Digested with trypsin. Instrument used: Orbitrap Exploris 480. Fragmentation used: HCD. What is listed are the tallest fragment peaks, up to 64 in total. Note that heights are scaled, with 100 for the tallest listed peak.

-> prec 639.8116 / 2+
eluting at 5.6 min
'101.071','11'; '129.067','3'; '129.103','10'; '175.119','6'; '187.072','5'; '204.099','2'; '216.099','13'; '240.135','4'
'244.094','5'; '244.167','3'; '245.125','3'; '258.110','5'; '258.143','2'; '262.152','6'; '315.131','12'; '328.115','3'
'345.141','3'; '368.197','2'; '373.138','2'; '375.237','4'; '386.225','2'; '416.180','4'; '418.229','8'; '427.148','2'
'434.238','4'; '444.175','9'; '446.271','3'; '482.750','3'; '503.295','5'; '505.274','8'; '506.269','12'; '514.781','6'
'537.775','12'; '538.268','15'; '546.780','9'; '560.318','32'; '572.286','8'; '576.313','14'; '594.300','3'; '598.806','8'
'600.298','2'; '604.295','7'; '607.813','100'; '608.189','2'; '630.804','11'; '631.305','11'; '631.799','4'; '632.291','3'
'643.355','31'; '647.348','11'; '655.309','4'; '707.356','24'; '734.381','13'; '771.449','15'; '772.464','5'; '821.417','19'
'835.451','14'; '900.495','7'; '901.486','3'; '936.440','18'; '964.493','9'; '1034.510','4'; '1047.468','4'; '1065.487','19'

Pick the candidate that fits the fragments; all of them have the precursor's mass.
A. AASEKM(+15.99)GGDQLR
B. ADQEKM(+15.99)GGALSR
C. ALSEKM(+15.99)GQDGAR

B; ADQEKM(+15.99)GGALSR.

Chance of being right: 99%
Fragment matches: 101.07 imm. Q, 175.12 y1, 187.07 b2, 245.13 y2-17, 262.15 y2, 315.13 b3, 373.14 int. DQE, 375.24 y3, 416.18 a4, 418.23 y8^2, 427.15 b4-17, 444.18 b4, 446.27 y4, 482.75 y9^2, 503.30 y5, 514.78 y10-64^2, 537.78 y10-18^2, 538.27 y10-17^2, 546.78 y10^2, 560.32 y6, 604.30 y11^2, 607.81 prec-64^2, 630.80 prec-18^2, 631.31 prec-17^2, 643.36 y7-64, 655.31 b6-64, 707.36 y7, 771.45 y8-64, 835.45 y8, 900.50 y9-64, 964.49 y9
Further peaks fit a co-eluting peptide: TNEDSSAAATASR (2+, m/z 640.79): 216.10 b2, 345.14 b3, 434.24 y4, 505.27 y5, 576.31 y6, 647.35 y7, 734.38 y8, 821.42 y9, 936.44 y10, 1065.49 y11